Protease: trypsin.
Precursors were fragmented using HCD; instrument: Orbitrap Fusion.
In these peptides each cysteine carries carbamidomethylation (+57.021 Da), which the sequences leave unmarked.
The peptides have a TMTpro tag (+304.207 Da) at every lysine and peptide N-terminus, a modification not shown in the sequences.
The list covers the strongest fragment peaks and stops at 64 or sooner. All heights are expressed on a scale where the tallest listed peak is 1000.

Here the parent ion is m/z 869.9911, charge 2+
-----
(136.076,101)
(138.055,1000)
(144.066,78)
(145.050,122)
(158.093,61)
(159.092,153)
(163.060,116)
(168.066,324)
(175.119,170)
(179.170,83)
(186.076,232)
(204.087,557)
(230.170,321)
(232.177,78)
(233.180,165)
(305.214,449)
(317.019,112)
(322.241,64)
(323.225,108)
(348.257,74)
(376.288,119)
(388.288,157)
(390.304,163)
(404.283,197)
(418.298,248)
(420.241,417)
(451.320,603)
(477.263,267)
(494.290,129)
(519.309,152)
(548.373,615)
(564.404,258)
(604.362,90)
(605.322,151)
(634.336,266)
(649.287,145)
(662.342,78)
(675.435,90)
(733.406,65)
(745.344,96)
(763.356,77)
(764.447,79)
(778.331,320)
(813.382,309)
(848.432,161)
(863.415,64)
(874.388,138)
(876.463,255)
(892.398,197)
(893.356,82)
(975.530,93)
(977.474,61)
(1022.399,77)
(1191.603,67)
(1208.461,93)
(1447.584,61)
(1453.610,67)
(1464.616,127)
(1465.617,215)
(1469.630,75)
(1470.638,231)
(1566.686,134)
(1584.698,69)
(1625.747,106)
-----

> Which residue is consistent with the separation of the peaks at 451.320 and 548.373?
The two peaks differ by 97.053; this matches proline (P), residue mass 97.053.

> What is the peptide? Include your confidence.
{"VDDLEVSEPK": "near certain, 99%"}

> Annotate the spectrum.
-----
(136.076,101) n/a
(138.055,1000) n/a
(144.066,78) n/a
(145.050,122) n/a
(158.093,61) n/a
(159.092,153) n/a
(163.060,116) n/a
(168.066,324) n/a
(175.119,170) n/a
(179.170,83) n/a
(186.076,232) n/a
(204.087,557) n/a
(230.170,321) n/a
(232.177,78) n/a
(233.180,165) n/a
(305.214,449) tag ion
(317.019,112) n/a
(322.241,64) n/a
(323.225,108) n/a
(348.257,74) n/a
(376.288,119) a1
(388.288,157) n/a
(390.304,163) n/a
(404.283,197) b1
(418.298,248) n/a
(420.241,417) n/a
(451.320,603) y1
(477.263,267) n/a
(494.290,129) n/a
(519.309,152) b2
(548.373,615) y2
(564.404,258) n/a
(604.362,90) n/a
(605.322,151) n/a
(634.336,266) b3
(649.287,145) n/a
(662.342,78) n/a
(675.435,90) n/a
(733.406,65) n/a
(745.344,96) n/a
(763.356,77) n/a
(764.447,79) y4
(778.331,320) n/a
(813.382,309) n/a
(848.432,161) n/a
(863.415,64) n/a
(874.388,138) n/a
(876.463,255) b5
(892.398,197) n/a
(893.356,82) n/a
(975.530,93) b6
(977.474,61) n/a
(1022.399,77) n/a
(1191.603,67) b8
(1208.461,93) n/a
(1447.584,61) n/a
(1453.610,67) n/a
(1464.616,127) n/a
(1465.617,215) n/a
(1469.630,75) n/a
(1470.638,231) n/a
(1566.686,134) n/a
(1584.698,69) n/a
(1625.747,106) n/a
-----

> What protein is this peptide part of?
NAD-dependent protein deacetylase sirtuin-1 (Sirt1, A0A0G2JZ79), residues 372 to 381.

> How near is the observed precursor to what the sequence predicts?
Error in ppm: +1.8 (calculated m/z 869.9896).